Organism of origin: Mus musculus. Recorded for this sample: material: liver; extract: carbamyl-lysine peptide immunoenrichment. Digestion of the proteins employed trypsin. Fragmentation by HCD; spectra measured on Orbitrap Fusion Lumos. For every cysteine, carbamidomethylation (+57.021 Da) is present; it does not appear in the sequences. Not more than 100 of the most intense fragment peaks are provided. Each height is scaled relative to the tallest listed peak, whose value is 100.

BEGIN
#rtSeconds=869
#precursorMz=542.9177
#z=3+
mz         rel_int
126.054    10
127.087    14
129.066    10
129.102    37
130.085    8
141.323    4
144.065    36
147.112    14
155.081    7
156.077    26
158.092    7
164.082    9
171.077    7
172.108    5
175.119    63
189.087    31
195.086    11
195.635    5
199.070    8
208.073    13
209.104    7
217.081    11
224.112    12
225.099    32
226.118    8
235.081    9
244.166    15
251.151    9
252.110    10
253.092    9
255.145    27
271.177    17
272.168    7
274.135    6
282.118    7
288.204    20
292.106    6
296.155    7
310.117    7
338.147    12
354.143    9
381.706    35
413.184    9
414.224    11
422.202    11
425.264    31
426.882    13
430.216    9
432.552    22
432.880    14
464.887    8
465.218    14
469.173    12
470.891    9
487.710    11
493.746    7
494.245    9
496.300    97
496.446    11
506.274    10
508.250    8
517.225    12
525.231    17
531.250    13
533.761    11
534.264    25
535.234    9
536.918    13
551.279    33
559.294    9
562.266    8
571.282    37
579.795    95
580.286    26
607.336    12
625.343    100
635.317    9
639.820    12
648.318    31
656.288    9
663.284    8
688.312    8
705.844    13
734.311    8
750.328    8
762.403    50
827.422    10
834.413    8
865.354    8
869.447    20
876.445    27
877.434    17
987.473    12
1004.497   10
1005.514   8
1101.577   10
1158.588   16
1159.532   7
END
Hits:
- DTN(+0.98)HGPQNHEAHLR (confident)
Modified residues: deamidation on N3
Calculated mass: 1625.7295 Da
Explained intensity: 60%
Cleavages seen: 12 of 13
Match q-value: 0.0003
Protein: Cytosolic 10-formyltetrahydrofolate dehydrogenase (Aldh1l1, Q8R0Y6)
Measured neutral mass: 1625.731 Da
Residues the ladder does not order: D1-T2
Labelled peaks: 127.09 is internal GP-CO, 155.08 is internal GP, 158.09 is y1-NH3, 175.12 is y1, 189.09 is a2, 195.09 is internal HG, 199.07 is b2-H2O, 209.10 is internal AH, 217.08 is b2, 225.10 is internal N(+0.98)H-CO, 226.12 is internal PQ, 251.15 is internal HL, 252.11 is internal NH, 253.09 is internal N(+0.98)H, 271.18 is y2-NH3, 288.20 is y2, 310.12 is internal N(+0.98)HG, 338.15 is internal HEA, 354.14 is internal TN(+0.98)H, 381.71 is y6^2, 425.26 is y3, 430.22 is y7-NH3^2, 432.55 is y11^3, 469.17 is b4, 470.89 is y12^3, 493.75 is y8-H2O^2, 494.25 is y8-NH3^2, 496.30 is y4, 536.92 is parent-H2O^3, 551.28 is y9^2, 571.28 is y10-NH3^2, 579.80 is y10^2, 607.34 is y5-H2O, 625.34 is y5, 639.82 is y11-NH3^2, 648.32 is y11^2, 705.84 is y12^2, 762.40 is y6, 865.35 is b8, 876.45 is y7, 987.47 is y8-NH3, 1004.50 is y8, 1158.59 is y10